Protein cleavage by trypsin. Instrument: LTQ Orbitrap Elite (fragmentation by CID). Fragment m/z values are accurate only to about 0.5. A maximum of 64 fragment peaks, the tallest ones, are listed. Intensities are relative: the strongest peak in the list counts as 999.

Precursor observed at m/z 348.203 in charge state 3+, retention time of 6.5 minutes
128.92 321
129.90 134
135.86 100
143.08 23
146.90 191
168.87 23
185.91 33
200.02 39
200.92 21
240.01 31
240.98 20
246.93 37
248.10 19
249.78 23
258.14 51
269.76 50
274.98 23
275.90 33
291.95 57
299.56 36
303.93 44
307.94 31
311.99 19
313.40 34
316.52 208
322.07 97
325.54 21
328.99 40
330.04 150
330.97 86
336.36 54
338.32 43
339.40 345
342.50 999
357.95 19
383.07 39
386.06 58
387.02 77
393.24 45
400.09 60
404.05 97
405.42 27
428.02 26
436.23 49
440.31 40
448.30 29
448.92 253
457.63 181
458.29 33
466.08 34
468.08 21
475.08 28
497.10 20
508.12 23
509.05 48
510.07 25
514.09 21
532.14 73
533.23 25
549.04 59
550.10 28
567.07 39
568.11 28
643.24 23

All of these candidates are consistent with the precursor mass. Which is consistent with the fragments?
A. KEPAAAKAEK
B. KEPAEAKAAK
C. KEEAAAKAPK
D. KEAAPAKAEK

Answer: D, KEAAPAKAEK. The counts of b and y ions that match are 10 for A, 7 for B, 11 for C and 16 for D.

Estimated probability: 0.99
Explained peaks:
| m/z | ion |
|---|---|
| 146.90 | y1 |
| 643.24 | y6 |
| 322.07 | y6++ |
| 457.63 | y9++ |
| 400.09 | b4 |
| 497.10 | b5 |
| 128.92 | y1-H2O |
| 330.04 | y3-NH3 |
| 448.92 | b9++ or y9-H2O++ |
| 342.50 | precursor-H2O+++ |